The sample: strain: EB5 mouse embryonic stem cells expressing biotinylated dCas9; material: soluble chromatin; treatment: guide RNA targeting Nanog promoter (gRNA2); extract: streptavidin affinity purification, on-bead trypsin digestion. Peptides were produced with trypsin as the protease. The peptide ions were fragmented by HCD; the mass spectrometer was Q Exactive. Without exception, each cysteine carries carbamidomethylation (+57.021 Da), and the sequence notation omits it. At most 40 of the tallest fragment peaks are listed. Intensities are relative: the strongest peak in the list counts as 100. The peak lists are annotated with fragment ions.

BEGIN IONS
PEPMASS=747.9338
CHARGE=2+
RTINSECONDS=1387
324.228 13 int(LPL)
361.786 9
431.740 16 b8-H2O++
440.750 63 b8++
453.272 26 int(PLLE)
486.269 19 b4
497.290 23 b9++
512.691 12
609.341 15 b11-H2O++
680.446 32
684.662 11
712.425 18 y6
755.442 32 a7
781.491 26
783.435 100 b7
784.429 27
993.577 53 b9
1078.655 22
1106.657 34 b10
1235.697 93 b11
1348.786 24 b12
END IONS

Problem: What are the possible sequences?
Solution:
1) TLRDPSLPLLELQ (near certain)

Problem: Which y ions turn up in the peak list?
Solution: y6.